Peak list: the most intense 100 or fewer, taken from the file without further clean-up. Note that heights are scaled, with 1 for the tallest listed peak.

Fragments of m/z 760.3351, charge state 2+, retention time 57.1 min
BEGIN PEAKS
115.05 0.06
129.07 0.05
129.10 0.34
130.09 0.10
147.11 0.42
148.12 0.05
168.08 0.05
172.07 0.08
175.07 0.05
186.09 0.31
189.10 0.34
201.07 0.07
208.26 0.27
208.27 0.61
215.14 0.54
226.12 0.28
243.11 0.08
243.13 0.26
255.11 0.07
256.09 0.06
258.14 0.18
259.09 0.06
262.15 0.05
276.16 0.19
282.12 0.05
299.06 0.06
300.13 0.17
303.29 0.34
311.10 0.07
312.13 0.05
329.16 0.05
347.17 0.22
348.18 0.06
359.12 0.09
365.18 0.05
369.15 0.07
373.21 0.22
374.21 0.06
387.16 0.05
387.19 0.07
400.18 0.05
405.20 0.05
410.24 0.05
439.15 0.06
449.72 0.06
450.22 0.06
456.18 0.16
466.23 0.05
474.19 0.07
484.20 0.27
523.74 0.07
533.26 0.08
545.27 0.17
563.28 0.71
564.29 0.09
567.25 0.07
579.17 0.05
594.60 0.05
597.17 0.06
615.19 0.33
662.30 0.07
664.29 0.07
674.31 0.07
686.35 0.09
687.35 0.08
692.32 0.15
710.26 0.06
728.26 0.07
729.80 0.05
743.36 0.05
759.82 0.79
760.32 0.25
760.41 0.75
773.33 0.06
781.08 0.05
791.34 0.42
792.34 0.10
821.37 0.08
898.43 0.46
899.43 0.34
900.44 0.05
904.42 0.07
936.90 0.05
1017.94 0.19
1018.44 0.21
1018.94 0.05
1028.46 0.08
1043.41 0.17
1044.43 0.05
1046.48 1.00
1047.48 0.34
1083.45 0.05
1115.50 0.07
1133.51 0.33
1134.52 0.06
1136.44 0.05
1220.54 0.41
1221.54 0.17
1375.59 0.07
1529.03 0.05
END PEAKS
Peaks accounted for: y1 +K at 147.11 | y2 +W[Dioxidation] at 365.18 | y3 +T at 466.23 | y4 +P at 563.28 | y5 +E at 692.32 | y6 +E at 821.37 | y8 +PQ at 1046.48 | y8++ at 523.74 | y9 +S at 1133.51 | y9++ at 567.25 | y10 +S at 1220.54 | b2 +GG at 115.05 | b3 +G at 172.07 | b4 +Q at 300.13 | b5 +S at 387.16 | b6 +S at 474.19 | y1-H2O at 129.10 | y1-NH3 at 130.09 | y2-H2O at 347.17 | y4-H2O at 545.27 | y5-H2O at 674.31 | y8-H2O at 1028.46 | y9-H2O at 1115.50 | b4-H2O at 282.12 | b5-H2O at 369.15 | b6-H2O at 456.18 | int. GGQ at 243.11 | int. QSSP at 400.18 | int. PQEE at 484.20 | y1 13C at 148.12 | y2-H2O 13C at 348.18 | y4 13C at 564.29 | y8 13C at 1047.48 | y9 13C at 1134.52 | y10 13C at 1221.54
Likeliest peptide: GGGQSSPQEEPTW[Dioxidation]K, probability 0.90
Modified residues: dioxidation on W13; Molecular formula: C63H94N18O26; Calculated mass: 1518.6587 Da; Intensity explained: 38%; Bond coverage: 11 of 13; Organism: Mus musculus

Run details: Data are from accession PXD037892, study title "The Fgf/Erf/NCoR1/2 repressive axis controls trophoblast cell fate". Organism(s): Mus musculus. Proteins were digested with trypsin. The technique used to fragment the peptides was HCD.